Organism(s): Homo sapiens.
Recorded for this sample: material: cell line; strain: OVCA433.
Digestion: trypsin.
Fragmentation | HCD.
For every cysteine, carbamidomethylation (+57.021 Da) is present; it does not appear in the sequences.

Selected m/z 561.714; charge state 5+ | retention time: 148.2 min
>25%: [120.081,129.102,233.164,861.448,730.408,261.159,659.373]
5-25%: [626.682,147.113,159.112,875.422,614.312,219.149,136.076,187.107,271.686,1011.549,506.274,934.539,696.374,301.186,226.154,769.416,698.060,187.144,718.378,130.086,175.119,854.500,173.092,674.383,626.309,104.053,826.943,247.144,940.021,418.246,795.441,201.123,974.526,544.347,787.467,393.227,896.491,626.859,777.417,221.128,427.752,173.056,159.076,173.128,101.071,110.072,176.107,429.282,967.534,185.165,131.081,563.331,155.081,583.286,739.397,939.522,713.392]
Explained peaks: [(147.113, "y1 +K"), (301.186, "y3 +GP"), (429.282, "y4 +K"), (271.686, "y5²⁺ +I"), (1011.549, "y10"), (506.274, "y10²⁺"), (626.859, "y12²⁺ +LK"), (418.246, "y12³⁺"), (777.417, "y15²⁺ +EGD"), (826.943, "y16²⁺ +V"), (939.522, "y18²⁺ +PK"), (626.682, "y18³⁺"), (698.060, "y20³⁺ +TL"), (769.416, "y22³⁺ +DV"), (614.312, "b6"), (713.392, "b7 +V"), (974.526, "b19²⁺"), (129.102, "y1-H2O"), (130.086, "y1-NH3"), (226.154, "y2-H2O"), (940.021, "y18²⁺ 13C")]
Top hit: VKGDVDVTLPKVEGDLKGPEADIKGPK 0.99
Chemical formula: C124H210N32O41; Calculated monoisotopic mass: 2803.5331 Da; Explained intensity: 30%; Bond coverage: 13 of 26; Protein: Neuroblast differentiation-associated protein AHNAK (AHNAK, Q09666); Taxon: Homo sapiens; Order not fixed by the main ion series: V1-V5, T8-L9, P10-K11, E13-D15, L16-K17, G18-P19, E20-D22, G25-P26